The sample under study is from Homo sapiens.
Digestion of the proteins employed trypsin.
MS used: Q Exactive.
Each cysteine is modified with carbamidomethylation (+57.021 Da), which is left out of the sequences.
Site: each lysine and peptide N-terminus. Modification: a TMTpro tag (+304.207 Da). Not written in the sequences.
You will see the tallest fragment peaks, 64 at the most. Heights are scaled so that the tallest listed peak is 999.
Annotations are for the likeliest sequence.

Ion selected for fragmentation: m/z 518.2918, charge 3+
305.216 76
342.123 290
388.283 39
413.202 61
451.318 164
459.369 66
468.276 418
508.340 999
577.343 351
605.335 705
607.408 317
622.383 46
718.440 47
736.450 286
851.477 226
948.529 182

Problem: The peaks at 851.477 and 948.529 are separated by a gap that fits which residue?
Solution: The distance between the peaks is 97.052, which fits the residue mass of proline (P), 97.053.

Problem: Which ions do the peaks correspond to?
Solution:
- 451.318: y1
- 508.340: y2
- 607.408: y3
- 736.450: y4
- 851.477: y5
- 948.529: y6
- 468.276: b1
- 605.335: b2
- 718.440: y4-H2O
- 577.343: a2
- 305.216: tag ion

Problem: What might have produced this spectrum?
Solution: YHPDEVGK
Assignment confidence: high, 99%

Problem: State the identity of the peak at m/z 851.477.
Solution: The annotation at m/z 851.477 is y5, which stands for the last 5 residues (DEVGK), charge 1+.